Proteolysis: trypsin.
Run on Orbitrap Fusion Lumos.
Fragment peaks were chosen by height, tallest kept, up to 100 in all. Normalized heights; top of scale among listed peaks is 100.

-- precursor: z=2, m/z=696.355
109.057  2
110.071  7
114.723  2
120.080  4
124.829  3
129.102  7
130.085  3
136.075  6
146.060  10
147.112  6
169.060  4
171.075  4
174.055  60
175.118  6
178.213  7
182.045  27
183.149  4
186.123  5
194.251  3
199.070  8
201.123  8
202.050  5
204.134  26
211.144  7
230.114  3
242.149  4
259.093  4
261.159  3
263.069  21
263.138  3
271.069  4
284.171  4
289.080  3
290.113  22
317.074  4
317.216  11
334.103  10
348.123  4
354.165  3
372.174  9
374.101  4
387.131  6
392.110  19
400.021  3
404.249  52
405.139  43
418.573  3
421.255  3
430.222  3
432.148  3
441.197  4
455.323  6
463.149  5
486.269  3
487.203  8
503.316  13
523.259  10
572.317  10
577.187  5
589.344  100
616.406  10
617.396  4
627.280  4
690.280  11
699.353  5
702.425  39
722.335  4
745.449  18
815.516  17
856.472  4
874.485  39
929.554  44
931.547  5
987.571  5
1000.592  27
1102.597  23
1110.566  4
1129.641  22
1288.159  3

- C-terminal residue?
  Arginine, symbol R.

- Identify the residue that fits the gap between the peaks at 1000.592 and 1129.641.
  For a gap of 129.049, the match is glutamate (E), with residue mass 129.043.

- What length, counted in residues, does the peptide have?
  It contains 12 residues.

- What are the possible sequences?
  DM[Oxidation]EANLLPGFLR
Posterior probability: 99%

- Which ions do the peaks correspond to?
  Imm-F at 120.080; y1 at 175.118; b2-CH4SO at 199.070; b2 at 263.069; internal-M[Oxidation]EA at 348.123; b3-H2O at 374.101; b3 at 392.110; b4 at 463.149; y5-NH3 at 572.317; b5 at 577.187; y5 at 589.344; b6 at 690.280; y6 at 702.425; y7 at 815.516; y8 at 929.554; y9 at 1000.592; y10 at 1129.641

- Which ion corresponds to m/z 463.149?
  Peak m/z 463.149 -> b4: the first 4 residues (DMEA), charge 1+.

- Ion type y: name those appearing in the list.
  y1, y5, y6, y7, y8, y9 and y10.

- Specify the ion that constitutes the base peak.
  m/z 589.344 is y5: the last 5 residues (PGFLR), charge 1+.

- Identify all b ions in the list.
  b2, b3, b4, b5 and b6.